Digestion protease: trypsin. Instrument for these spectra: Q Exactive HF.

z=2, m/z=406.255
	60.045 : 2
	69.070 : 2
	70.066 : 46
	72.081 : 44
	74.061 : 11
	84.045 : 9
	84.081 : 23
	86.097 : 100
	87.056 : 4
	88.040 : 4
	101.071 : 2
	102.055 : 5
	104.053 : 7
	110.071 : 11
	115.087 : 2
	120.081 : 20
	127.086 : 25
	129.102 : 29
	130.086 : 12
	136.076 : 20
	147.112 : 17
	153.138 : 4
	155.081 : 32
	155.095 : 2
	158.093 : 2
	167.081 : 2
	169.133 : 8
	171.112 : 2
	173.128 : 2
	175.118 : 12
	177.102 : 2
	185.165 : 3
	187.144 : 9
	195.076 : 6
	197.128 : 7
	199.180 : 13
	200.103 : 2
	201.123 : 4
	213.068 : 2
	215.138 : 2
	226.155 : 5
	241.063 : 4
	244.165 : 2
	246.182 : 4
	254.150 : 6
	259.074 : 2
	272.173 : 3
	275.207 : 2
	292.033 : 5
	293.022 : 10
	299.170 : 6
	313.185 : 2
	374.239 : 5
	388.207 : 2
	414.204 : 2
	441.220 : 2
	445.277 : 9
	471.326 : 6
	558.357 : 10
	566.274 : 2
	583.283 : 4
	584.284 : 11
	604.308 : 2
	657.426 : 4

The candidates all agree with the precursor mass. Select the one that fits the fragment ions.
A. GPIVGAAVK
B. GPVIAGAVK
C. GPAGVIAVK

(B)
Match counts for b and y ions: 5 for A, 8 for B and 4 for C.

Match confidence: 0.99
Fragment annotation: y1 at 147.11, y2 at 246.18, y4 at 374.24, y5 at 445.28, y6 at 558.36, y7 at 657.43, b2 at 155.08, b3 at 254.15, y1-H2O at 129.10, y1-NH3 at 130.09, a2 at 127.09, a3 at 226.16, internal PV-CO at 169.13, internal AV at 171.11, internal PV at 197.13, internal AGA at 200.10, internal AGAV at 299.17, internal IAGA at 313.19, P immonium at 70.07, V immonium at 72.08, K-NH3 immonium at 84.08, L/I immonium at 86.10